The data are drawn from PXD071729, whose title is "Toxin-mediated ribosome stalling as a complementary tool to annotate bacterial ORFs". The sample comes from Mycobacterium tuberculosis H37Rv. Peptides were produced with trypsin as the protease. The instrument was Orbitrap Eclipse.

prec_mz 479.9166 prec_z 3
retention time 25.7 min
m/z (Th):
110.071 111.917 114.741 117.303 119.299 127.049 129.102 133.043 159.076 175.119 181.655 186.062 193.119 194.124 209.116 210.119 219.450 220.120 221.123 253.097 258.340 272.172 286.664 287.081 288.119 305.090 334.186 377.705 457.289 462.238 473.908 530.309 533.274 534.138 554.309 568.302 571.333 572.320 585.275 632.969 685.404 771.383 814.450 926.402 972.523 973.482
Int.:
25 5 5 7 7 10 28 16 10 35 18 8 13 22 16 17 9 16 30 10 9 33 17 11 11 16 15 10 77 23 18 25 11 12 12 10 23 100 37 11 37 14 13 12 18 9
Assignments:
175.119,y1
585.275,y5
771.383,y7
209.116,b3²⁺
530.309,b4
334.186,b5²⁺
377.705,b6²⁺
473.908,prec-H2O³⁺
110.071,immonium H
Sequence: RPYLHSVGHSER, probability 0.99
Mods: none
Elemental formula: C62H96N22O18
Monoisotopic mass: 1436.7273 Da
Precursor error: +0.5 ppm
Cleavages seen: 6 of 11
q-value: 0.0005
Protein's organism: Mycobacterium tuberculosis
Measured neutral mass: 1436.728 Da